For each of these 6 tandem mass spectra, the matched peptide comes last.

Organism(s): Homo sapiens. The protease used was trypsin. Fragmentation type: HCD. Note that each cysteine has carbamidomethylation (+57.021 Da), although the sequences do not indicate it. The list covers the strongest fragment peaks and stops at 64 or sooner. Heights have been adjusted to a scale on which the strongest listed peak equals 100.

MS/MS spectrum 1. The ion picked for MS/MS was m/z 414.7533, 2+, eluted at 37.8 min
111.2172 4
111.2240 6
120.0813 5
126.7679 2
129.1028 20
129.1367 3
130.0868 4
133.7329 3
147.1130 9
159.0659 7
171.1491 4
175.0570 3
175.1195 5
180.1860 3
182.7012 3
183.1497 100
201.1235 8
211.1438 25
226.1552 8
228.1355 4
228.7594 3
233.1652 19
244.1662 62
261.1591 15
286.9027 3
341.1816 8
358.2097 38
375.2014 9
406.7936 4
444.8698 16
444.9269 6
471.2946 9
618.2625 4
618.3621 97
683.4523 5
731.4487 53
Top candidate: PLFINPK
Assignment confidence: firm
Competing matches: none
Mass error: +1.8 ppm
Explained intensity: 84%
Stretches of unproven order: none
Ion assignments: 120.0813 = immonium F, 129.1028 = y1-H2O, 130.0868 = y1-NH3, 147.1130 = y1, 183.1497 = a2, 211.1438 = b2, 226.1552 = y2-H2O, 228.1355 = int IN, 233.1652 = int LF-CO, 244.1662 = y2, 261.1591 = int LF, 341.1816 = y3-NH3, 358.2097 = b3, 375.2014 = int FIN, 471.2946 = b4, 618.3621 = y5, 731.4487 = y6

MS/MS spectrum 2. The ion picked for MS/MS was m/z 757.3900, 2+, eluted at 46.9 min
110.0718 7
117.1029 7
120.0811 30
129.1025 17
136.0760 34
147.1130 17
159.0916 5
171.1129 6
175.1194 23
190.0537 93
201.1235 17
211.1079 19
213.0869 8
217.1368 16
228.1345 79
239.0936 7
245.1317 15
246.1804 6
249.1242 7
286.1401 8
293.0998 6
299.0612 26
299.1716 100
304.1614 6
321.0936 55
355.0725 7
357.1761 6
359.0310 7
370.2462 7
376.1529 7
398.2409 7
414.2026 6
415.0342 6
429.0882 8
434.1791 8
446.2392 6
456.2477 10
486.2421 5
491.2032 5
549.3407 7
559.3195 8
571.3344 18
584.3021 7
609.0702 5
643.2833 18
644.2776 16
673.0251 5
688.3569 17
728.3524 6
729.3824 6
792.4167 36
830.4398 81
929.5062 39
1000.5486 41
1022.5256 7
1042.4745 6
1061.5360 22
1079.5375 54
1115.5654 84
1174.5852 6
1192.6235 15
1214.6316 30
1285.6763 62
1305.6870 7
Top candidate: VQAVDAVAAELAAER via the M+1 peak
Assignment confidence: good
Competing matches: none
Explained intensity: 50%
Stretches of unproven order: V1-Q2
Ion assignments: 171.1129 = int AV, 175.1194 = y1, 211.1079 = b2-NH3, 228.1345 = b2, 286.1401 = int AVD, 299.1716 = b3, 304.1614 = y2, 357.1761 = int AVDA, 370.2462 = a4, 398.2409 = b4, 446.2392 = y4, 456.2477 = y9-H2O++, 559.3195 = y5, 584.3021 = b6, 688.3569 = y6, 830.4398 = y8, 929.5062 = y9, 1000.5486 = y10, 1115.5654 = y11, 1192.6235 = b13-NH3, 1214.6316 = y12, 1285.6763 = y13

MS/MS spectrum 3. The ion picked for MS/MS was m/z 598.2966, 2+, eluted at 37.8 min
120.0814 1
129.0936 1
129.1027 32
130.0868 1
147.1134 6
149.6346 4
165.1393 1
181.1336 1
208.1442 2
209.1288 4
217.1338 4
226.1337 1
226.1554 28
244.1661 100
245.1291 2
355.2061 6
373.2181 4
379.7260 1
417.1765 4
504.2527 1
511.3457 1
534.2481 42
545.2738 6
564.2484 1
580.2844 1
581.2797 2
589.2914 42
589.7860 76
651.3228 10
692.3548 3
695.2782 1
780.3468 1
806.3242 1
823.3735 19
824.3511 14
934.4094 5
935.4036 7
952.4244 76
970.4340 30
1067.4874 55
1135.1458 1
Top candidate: KPFGDFMEPK
Assignment confidence: firm
Competing matches: none
Mass error: +3.6 ppm
Explained intensity: 92%
Stretches of unproven order: F3-D5
Ion assignments: 120.0814 = immonium F, 129.1027 = y1-H2O, 130.0868 = y1-NH3, 147.1134 = y1, 208.1442 = b2-H2O, 209.1288 = b2-NH3, 217.1338 = int PF-CO, 226.1554 = b2, 244.1661 = y2, 245.1291 = int PF, 417.1765 = int PFGD, 504.2527 = y4, 534.2481 = y9++, 545.2738 = b5, 564.2484 = int PFGDF, 589.2914 = p-H2O++, 589.7860 = p-NH3++, 651.3228 = y5, 823.3735 = b7, 934.4094 = b8-H2O, 935.4036 = b8-NH3, 952.4244 = b8, 970.4340 = y8, 1067.4874 = y9

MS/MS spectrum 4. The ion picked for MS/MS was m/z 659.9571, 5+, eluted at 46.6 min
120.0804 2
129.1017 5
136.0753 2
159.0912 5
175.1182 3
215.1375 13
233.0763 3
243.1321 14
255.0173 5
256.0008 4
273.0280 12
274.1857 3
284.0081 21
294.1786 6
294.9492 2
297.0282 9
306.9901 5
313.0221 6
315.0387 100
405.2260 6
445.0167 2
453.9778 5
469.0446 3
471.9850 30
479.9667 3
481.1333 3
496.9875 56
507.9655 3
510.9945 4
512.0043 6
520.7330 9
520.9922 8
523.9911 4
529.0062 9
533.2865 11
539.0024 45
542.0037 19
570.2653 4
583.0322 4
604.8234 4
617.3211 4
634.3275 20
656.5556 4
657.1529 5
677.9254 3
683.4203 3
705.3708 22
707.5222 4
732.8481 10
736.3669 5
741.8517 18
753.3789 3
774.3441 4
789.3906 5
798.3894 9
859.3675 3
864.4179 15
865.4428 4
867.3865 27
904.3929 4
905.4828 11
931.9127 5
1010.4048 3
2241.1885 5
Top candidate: GTNDMKQQHVIETLIGKKQQISLATQMVR
Assignment confidence: good
Competing matches: none
Mass error: -1.5 ppm
Explained intensity: 20%
Stretches of unproven order: G1-H9, I11-T13, I15-I21, S22-L23
Ion assignments: 175.1182 = y1, 274.1857 = y2, 405.2260 = y3, 520.7330 = b9++, 533.2865 = y4, 570.2653 = b10++, 634.3275 = y5, 656.5556 = p-NH3^5, 705.3708 = y6, 732.8481 = b13-H2O++, 741.8517 = b13++, 789.3906 = b14-H2O++, 798.3894 = b14++, 905.4828 = y8

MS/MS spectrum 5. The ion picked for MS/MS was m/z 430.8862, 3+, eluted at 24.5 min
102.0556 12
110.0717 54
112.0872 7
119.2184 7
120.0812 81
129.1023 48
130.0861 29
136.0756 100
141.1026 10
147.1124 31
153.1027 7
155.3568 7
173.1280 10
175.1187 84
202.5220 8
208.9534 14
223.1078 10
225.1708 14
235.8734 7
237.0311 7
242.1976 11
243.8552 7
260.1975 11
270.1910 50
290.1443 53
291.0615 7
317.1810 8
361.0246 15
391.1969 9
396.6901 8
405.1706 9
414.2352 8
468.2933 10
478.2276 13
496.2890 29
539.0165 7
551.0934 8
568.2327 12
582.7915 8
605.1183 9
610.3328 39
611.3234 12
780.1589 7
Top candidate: RLPENLYN[Deamidated]DR
Assignment confidence: firm
Competing matches: none
Mass error: +0.3 ppm
Explained intensity: 47%
Stretches of unproven order: R1-L2, P3-E4
Ion assignments: 102.0556 = immonium E, 112.0872 = immonium R-NH3, 136.0756 = immonium Y, 175.1187 = y1, 242.1976 = a2, 270.1910 = b2, 290.1443 = y2, 391.1969 = int NLY, 405.1706 = y3, 468.2933 = a4, 496.2890 = b4, 568.2327 = y4, 610.3328 = b5

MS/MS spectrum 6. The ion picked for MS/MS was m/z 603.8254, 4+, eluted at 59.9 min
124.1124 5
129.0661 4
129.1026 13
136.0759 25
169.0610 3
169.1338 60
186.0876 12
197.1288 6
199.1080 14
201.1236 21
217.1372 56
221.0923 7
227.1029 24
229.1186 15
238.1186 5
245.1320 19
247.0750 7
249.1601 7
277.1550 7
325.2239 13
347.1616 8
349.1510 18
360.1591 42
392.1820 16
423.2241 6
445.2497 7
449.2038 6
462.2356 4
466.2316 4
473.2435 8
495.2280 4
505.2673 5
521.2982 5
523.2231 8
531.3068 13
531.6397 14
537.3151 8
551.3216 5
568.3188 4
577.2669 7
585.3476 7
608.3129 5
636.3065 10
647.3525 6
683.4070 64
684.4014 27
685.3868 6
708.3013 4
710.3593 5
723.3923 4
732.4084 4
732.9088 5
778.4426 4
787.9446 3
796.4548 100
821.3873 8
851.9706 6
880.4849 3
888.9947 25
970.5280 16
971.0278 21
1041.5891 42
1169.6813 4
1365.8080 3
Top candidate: IMDLYGQPEPVKPFLFYRAK
Assignment confidence: good
Competing matches: none
Mass error: +0.6 ppm
Explained intensity: 89%
Stretches of unproven order: I1-M2, G6-Q7, P8-E9, P10-V11, P13-F16, Y17-K20
Ion assignments: 129.1026 = y1-H2O, 136.0759 = immonium Y, 169.1338 = int PV-CO, 186.0876 = int GQ, 197.1288 = int PV, 199.1080 = int PE-CO, 201.1236 = y2-NH3, 217.1372 = a2, 221.0923 = int YG, 227.1029 = int PE, 229.1186 = int DL, 245.1320 = b2, 247.0750 = int MD, 249.1601 = int LY-CO, 277.1550 = int LY, 325.2239 = int PVK, 349.1510 = int YGQ, 360.1591 = b3, 392.1820 = int DLY, 423.2241 = int PEPV, 445.2497 = a4, 449.2038 = int DLYG, 462.2356 = int LYGQ, 473.2435 = b4, 521.2982 = y8++, 523.2231 = int MDLY, 531.3068 = y13+++, 531.6397 = y13+++ M+1, 537.3151 = y4, 551.3216 = int PEPVK, 585.3476 = y9++, 608.3129 = a5, 636.3065 = b5, 647.3525 = y16+++, 683.4070 = y11++, 723.3923 = y18+++, 787.9446 = y13-NH3++, 796.4548 = y13++, 821.3873 = b7, 851.9706 = y14-NH3++, 880.4849 = y15-NH3++, 888.9947 = y15++, 970.5280 = y16++, 971.0278 = y16++ M+1, 1041.5891 = y8, 1169.6813 = y9, 1365.8080 = y11